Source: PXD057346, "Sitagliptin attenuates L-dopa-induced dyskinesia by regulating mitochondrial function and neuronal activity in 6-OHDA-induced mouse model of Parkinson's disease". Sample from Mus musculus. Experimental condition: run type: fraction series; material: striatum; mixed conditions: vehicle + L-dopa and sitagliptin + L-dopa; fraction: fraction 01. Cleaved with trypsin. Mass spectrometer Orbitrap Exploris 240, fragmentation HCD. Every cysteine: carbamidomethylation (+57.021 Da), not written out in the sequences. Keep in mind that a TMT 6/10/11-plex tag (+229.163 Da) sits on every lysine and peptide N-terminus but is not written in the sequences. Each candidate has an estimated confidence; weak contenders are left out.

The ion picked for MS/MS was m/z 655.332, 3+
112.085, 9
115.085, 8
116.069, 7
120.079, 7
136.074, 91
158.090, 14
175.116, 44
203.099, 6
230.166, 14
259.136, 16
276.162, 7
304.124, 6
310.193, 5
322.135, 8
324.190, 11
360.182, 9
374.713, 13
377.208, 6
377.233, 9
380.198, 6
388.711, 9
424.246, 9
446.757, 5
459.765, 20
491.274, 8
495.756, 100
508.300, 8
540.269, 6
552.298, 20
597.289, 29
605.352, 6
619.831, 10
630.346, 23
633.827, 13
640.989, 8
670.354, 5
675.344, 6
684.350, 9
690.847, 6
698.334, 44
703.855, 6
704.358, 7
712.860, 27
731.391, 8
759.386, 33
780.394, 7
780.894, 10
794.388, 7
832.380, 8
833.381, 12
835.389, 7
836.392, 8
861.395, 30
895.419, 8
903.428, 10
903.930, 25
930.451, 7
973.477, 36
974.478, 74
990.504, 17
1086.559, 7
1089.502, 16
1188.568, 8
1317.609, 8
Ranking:
* FNREVDLYTGYTTR: 99%
Modifications: only the fixed ones
Molecular formula: C85[13C]4H135N22[15N]O27
Calculated mass: 1963.0002 Da
Explained intensity: 78%
Cleavages seen: 13 of 13
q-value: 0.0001
Residues whose order the peaks leave open: none
Peak assignments:
imm(R-NH3)	112.085
imm(F)	120.079
imm(Y)	136.074
y1-NH3	158.090
y1	175.116
int TT	203.099
intact tag	230.166
y2-NH3	259.136
y2	276.162
int YTG-H2O	304.124
int YTG	322.135
b3^2	324.190
y3-NH3	360.182
y3	377.208
b1	377.233
b4-NH3^2	380.198
b4^2	388.711
b2	491.274
b6^2	495.756
y4	540.269
b7^2	552.298
y5	597.289
b3-NH3	630.346
b8^2	633.827
b9-H2O^2	675.344
b9^2	684.350
y6	698.334
b10-H2O^2	703.855
b10-H2O^2 iso1	704.358
b10^2	712.860
b4-NH3	759.386
b11^2	794.388
y7	861.395
b6-NH3	973.477
y8	974.478
b6	990.504
b7-NH3	1086.559
y9	1089.502
y10	1188.568
y11	1317.609